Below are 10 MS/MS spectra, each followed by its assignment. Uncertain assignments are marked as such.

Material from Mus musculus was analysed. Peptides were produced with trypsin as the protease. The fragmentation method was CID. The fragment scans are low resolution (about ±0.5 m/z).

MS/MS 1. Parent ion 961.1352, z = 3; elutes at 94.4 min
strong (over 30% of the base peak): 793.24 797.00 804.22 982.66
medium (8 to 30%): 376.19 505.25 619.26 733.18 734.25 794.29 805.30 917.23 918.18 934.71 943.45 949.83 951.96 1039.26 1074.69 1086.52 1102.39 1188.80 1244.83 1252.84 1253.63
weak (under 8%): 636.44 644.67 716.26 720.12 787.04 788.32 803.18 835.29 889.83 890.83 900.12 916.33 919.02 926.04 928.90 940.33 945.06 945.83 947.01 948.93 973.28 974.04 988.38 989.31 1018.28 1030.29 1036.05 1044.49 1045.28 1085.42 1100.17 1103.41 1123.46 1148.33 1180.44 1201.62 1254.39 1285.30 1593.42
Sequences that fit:
* [TMT6plex]-YGDEVPGAEMENAWNALANNEK[TMT6plex] selected as M+1	98%
Molecular formula: C119[13C]8H192N30[15N]2O42S | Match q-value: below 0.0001 | Protein's organism: Mus musculus | Order not fixed by the main ion series: G2-V5, P6-A8, E9-A13
Peak labels: y1 at 376.19 | y2 at 505.25 | y3 at 619.26 | y9++ at 644.67 | y4-NH3 at 716.26 | y4 at 733.18 | y4 iso1 at 734.25 | b5 at 793.24 | b5 iso1 at 794.29 | b13++ at 797.00 | y5 at 804.22 | y5 iso1 at 805.30 | b14++ at 889.83 | y6 at 917.23 | y6 iso1 at 918.18 | b16-H2O++ at 973.28 | b16++ at 982.66 | y7 at 988.38 | y7 iso1 at 989.31 | b8 at 1018.28 | b17++ at 1039.26 | y17++ at 1044.49 | b18++ at 1074.69 | y8 at 1102.39 | y8 iso1 at 1103.41 | b20++ at 1188.80 | y21++ at 1244.83 | b21++ at 1252.84

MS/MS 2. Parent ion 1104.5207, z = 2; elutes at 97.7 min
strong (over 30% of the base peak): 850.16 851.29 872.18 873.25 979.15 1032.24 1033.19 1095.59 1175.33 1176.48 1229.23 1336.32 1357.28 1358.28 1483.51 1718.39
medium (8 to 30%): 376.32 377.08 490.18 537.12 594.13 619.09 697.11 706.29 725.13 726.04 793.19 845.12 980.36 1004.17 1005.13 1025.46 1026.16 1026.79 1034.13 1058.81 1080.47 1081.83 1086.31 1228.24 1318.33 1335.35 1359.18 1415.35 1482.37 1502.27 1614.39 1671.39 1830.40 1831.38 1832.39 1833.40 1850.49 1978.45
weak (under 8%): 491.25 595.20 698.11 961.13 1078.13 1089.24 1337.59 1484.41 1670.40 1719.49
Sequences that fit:
* [TMT6plex]-FC[Carbamidomethyl]GMFC[Carbamidomethyl]PVEGSSENK[TMT6plex] selected as M+1	99%
Molecular formula: C89[13C]8H149N21[15N]2O29S3 | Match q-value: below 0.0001 | Protein's organism: Mus musculus | Order not fixed by the main ion series: E13-N14
Peak labels: b1 at 377.08 | y2 or y7++ at 490.18 | b2 at 537.12 | b3 at 594.13 | y3 at 619.09 | a4 at 697.11 | y4 at 706.29 | b4 at 725.13 | b4 iso1 at 726.04 | y5 at 793.19 | y6 at 850.16 | y6 iso1 at 851.29 | b5 at 872.18 | y7-H2O at 961.13 | y7 at 979.15 | a6 at 1004.17 | b6 at 1032.24 | y8 at 1078.13 | prec-NH3++ at 1095.59 | y9 at 1175.33 | b8 at 1228.24 | y10-NH3 at 1318.33 | y10 at 1335.35 | b9 at 1357.28 | y11 at 1482.37 | b11-H2O at 1483.51 | b11-H2O iso1 at 1484.41 | y13 at 1670.40 | y14 at 1830.40 | b14 at 1831.38 | b14 iso1 at 1832.39

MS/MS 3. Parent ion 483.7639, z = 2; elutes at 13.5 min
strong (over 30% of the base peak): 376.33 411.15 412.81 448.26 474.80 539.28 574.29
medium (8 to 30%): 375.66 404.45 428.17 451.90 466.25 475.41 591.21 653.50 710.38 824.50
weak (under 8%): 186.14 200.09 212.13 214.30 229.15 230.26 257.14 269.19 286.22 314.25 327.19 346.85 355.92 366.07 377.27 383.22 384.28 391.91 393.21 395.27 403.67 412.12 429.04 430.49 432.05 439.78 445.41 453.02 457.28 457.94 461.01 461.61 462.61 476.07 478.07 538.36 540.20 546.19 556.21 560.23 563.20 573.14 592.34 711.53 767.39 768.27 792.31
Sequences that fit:
* AAGGGNYK[TMT6plex]	99%
Molecular formula: C39[13C]4H68N11[15N]O13 | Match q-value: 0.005 | Protein's organism: Mus musculus | Order not fixed by the main ion series: none
Peak labels: b3 at 200.09 | b4 at 257.14 | a5 at 286.22 | b5 at 314.25 | y1 at 376.33 | y1 iso1 at 377.27 | b6-NH3 at 411.15 | b6-NH3 iso1 at 412.12 | y6++ at 412.81 | b6 at 428.17 | b6 iso1 at 429.04 | y7++ at 448.26 | prec-H2O++ at 474.80 | y2 at 539.28 | y2 iso1 at 540.20 | b7-H2O at 573.14 | b7 at 591.21 | b7 iso1 at 592.34 | y3 at 653.50 | y4 at 710.38 | y4 iso1 at 711.53 | y5 at 767.39 | y5 iso1 at 768.27 | y6 at 824.50

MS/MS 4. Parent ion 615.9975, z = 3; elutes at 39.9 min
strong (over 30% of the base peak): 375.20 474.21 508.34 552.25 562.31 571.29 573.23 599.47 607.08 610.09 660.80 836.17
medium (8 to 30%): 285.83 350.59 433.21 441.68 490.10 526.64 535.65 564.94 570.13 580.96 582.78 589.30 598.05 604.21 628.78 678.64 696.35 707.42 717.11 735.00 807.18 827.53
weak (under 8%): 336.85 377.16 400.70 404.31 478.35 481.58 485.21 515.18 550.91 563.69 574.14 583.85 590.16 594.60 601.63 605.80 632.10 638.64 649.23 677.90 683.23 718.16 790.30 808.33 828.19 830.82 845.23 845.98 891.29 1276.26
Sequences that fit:
* [TMT6plex]-RANENSNIQVLSDR selected as M+1	99%
Molecular formula: C72[13C]4H130N25[15N]O27 | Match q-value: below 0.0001 | Protein's organism: Mus musculus | Order not fixed by the main ion series: R1-N3, N5-N7, S12-D13
Peak labels: y3 at 377.16 | y4 at 490.10 | b7++ at 508.34 | b8++ at 564.94 | b3 at 571.29 | y10++ at 573.23 | y5 at 589.30 | y5 iso1 at 590.16 | prec-H2O+++ at 610.09 | b9++ or y11-H2O++ at 628.78 | b10++ at 678.64 | b11++ at 735.00 | b13++ at 836.17

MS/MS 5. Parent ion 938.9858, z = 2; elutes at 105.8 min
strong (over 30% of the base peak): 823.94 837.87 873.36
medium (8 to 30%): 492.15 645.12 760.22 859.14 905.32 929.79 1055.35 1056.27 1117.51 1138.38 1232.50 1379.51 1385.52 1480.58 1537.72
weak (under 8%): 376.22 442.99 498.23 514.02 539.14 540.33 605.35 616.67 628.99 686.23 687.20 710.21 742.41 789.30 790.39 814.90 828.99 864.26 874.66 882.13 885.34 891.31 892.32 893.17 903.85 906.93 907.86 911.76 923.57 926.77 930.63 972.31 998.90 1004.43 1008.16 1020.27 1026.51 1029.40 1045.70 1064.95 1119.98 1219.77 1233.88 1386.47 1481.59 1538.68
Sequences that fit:
* [TMT6plex]-FDLGQDVIDFTGHAL	99%
Molecular formula: C83[13C]4H130N19[15N]O26 | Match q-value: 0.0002 | Protein's organism: Mus musculus | Specificity: one end was not made by the enzyme | Order not fixed by the main ion series: F1-D2, G4-D6, A14-L15
Peak labels: b2 at 492.15 | y5 at 498.23 | b3 at 605.35 | y6 at 645.12 | y7 at 760.22 | b13++ at 837.87 | y8 at 873.36 | b6 at 905.32 | prec-H2O++ at 929.79 | y9 at 972.31 | b7 at 1004.43 | b8 at 1117.51 | b9 at 1232.50 | b10 at 1379.51 | y13 at 1385.52 | y13 iso1 at 1386.47 | b11 at 1480.58 | b11 iso1 at 1481.59 | b12 at 1537.72 | b12 iso1 at 1538.68

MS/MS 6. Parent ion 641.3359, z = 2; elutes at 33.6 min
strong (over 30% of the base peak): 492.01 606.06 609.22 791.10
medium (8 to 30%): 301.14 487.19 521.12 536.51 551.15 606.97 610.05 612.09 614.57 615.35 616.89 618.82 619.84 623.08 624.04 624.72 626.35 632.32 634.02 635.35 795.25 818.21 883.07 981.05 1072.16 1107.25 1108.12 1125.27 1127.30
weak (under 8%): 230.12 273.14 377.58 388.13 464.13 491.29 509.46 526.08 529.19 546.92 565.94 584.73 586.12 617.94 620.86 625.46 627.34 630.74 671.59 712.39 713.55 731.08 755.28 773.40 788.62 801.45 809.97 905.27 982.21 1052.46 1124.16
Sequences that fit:
* [TMT6plex]-AYSPLGSSDR	99%
Molecular formula: C52[13C]4H89N14[15N]O19 | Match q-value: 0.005 | Protein's organism: Mus musculus | Specificity: one end was not made by the enzyme | Order not fixed by the main ion series: Y2-S3, G6-S7, S8-D9
Peak labels: a1 at 273.14 | b1 at 301.14 | y9++ at 491.29 | y5 at 521.12 | b3 at 551.15 | prec-H2O++ at 632.32 | y6 at 634.02 | y7 at 731.08 | y8 or b6 at 818.21 | b7 at 905.27 | b9 at 1107.25 | b9 iso1 at 1108.12

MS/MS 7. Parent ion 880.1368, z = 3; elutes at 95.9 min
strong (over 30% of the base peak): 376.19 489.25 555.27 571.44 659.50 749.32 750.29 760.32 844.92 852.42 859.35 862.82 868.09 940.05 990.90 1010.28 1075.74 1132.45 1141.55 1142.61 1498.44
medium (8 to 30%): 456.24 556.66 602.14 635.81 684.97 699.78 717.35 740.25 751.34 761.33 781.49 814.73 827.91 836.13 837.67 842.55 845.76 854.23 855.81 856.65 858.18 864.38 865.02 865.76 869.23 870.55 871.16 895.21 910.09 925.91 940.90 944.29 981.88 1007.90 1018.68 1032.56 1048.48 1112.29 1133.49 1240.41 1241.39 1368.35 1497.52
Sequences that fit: no peptide assigned

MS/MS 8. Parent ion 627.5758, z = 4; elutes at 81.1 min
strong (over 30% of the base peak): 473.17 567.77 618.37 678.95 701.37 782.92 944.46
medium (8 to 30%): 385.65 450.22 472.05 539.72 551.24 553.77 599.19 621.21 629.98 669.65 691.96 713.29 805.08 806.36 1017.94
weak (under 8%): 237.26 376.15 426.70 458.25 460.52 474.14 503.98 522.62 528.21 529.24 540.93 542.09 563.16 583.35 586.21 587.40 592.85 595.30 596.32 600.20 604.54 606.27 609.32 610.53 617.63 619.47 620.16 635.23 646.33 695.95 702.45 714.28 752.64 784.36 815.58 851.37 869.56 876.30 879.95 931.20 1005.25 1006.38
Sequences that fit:
* [TMT6plex]-VLGFC[Carbamidomethyl]HYYLPEEQFPK[TMT6plex] + a sodium ion in place of a proton (+21.982 Da) (site open)	90%
Protein's organism: Mus musculus
Peak labels: y1 at 376.15 | y5++ at 450.22 | b6++ at 472.05 | y2 at 473.17 | y2 iso1 at 474.14 | b7++ at 553.77 | y11+++ at 567.77 | a4 at 618.37 | y12+++ at 621.21 | b8++ at 635.23 | b4 at 646.33 | b9++ at 691.96 | y9++ at 701.37 | y10++ at 782.92 | b11++ at 805.08 | b5 at 806.36 | y11++ at 851.37 | b13++ at 944.46 | b14++ at 1017.94

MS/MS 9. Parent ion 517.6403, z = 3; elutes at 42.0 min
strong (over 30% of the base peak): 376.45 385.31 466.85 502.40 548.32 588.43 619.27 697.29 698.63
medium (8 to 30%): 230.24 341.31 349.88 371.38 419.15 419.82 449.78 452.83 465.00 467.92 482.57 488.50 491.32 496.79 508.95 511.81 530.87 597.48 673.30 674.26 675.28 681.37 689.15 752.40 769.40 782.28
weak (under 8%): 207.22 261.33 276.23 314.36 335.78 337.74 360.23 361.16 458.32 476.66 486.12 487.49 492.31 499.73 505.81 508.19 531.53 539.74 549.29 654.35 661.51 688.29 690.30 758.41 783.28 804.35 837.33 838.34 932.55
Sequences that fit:
* [TMT6plex]-RLQAAYAGDK[TMT6plex]	99%
Molecular formula: C63[13C]8H117N17[15N]2O19 | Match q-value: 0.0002 | Protein's organism: Mus musculus | Specificity: one end was not made by the enzyme | Order not fixed by the main ion series: R1-Q3
Peak labels: b3++ at 314.36 | b4++ at 349.88 | y1 at 376.45 | b5++ at 385.31 | b6++ at 466.85 | y2 at 491.32 | y2 iso1 at 492.31 | b7++ at 502.40 | prec-H2O+++ at 511.81 | b8++ at 530.87 | y3 at 548.32 | y3 iso1 at 549.29 | b9++ at 588.43 | y4 at 619.27 | b4-NH3 at 681.37 | b4 at 698.63 | b5 at 769.40 | y5 at 782.28 | y5 iso1 at 783.28 | b6 at 932.55

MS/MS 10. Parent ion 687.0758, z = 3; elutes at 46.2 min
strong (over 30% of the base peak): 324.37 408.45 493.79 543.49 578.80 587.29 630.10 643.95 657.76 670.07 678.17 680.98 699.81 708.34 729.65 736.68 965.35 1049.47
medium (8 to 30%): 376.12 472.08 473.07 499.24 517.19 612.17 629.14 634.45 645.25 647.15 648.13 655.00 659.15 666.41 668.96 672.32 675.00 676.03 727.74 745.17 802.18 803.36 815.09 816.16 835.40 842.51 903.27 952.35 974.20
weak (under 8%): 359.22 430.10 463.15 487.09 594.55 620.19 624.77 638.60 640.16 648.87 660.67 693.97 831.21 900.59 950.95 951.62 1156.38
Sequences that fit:
* [TMT6plex]-K[TMT6plex]VGNEVATGTGPNK[TMT6plex]	99%
Molecular formula: C81[13C]12H158N21[15N]3O27 | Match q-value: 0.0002 | Protein's organism: Mus musculus | Specificity: one end was not made by the enzyme | Order not fixed by the main ion series: K1-G3, N4-E5, G11-N13
Peak labels: y1-NH3 at 359.22 | y1 at 376.12 | y2-H2O at 472.08 | b5++ at 493.79 | b6++ at 543.49 | b7++ at 578.80 | y3 or b1 at 587.29 | b8-H2O++ at 620.19 | b8++ at 629.14 | y4 at 643.95 | b9-H2O++ at 648.87 | b9++ at 657.76 | y11++ at 659.15 | prec-H2O+++ at 680.98 | b10++ at 708.34 | b11-H2O++ or y13-H2O++ at 727.74 | y13++ or b11++ at 736.68 | y5 at 745.17 | y6 at 802.18 | y6 iso1 at 803.36 | b13++ at 842.51 | y7 at 903.27 | y8 at 974.20 | b7 at 1156.38